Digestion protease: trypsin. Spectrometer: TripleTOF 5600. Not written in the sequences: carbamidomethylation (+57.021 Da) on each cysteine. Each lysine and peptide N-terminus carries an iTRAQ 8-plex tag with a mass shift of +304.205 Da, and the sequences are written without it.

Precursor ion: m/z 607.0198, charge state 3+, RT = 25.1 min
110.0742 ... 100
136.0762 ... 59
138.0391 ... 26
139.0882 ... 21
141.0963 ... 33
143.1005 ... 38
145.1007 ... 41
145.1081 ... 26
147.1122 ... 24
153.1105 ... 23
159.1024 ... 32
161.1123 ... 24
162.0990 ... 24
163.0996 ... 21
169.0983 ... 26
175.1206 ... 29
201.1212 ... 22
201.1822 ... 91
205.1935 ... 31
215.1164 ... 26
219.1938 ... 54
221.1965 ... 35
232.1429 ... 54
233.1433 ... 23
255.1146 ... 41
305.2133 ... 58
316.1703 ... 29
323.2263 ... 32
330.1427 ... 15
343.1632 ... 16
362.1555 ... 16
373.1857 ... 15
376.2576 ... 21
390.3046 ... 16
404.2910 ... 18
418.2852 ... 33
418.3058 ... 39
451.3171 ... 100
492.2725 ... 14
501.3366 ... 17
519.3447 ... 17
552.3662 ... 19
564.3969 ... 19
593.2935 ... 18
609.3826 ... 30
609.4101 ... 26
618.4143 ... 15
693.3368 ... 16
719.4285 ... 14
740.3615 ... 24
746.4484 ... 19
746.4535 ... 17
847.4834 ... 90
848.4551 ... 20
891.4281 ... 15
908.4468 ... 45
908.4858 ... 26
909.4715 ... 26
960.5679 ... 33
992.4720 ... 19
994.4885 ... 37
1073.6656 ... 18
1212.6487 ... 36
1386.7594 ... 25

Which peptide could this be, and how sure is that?
ITVNDILHGTK 0.99

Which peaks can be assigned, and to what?
451.3171 y1, 552.3662 y2, 609.3826 y3, 746.4484 y4, 519.3447 b2, 618.4143 b3, 847.4834 b5, 960.5679 b6, 501.3366 b2-18, 390.3046 a1, 343.1632 internal NDI, 305.2133 cleaved tag

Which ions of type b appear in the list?
b2, b3, b5 and b6.

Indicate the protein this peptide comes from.
Mitochondrial outer membrane protein porin (Ahy_A01g001510, A0A445ENH5), residues 81 to 91.

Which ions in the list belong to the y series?
y1, y2, y3 and y4.

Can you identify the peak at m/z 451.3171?
Peak at m/z 451.3171, assigned y1: the last residue (K), charge 1+.